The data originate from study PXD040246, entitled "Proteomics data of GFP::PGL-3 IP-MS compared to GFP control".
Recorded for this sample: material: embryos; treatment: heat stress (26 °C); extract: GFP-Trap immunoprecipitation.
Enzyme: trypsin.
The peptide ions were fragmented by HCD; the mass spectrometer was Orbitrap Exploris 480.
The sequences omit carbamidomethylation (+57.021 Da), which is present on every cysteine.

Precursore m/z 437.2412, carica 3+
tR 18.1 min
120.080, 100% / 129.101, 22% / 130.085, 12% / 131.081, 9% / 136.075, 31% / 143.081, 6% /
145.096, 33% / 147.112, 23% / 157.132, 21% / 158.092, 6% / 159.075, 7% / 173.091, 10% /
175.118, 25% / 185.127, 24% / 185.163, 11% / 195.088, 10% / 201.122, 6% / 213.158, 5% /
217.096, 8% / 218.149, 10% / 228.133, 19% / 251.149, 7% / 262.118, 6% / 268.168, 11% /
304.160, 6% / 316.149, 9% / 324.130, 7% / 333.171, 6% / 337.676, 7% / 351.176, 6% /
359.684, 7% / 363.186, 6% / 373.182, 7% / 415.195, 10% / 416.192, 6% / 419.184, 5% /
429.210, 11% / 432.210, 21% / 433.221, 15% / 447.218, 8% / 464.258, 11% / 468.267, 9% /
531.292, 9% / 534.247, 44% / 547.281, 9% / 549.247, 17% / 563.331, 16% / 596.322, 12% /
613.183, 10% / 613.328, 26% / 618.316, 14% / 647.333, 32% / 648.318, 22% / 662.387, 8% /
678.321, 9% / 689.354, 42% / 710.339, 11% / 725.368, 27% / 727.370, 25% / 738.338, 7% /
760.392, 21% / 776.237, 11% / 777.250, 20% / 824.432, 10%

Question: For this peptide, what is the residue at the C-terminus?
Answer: K = lysine.

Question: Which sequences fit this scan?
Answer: IVHNVVVSEDAK
Conf.: firm

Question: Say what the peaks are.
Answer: y1 at 147.112, y2 at 218.149, y3 at 333.171, y5 at 549.247, y6 at 648.318, b2 at 213.158, b4 at 464.258, b5 at 563.331, b6 at 662.387, y1-H2O at 129.101, y1-NH3 at 130.085, y2-NH3 at 201.122, y3-NH3 at 316.149, a2 at 185.163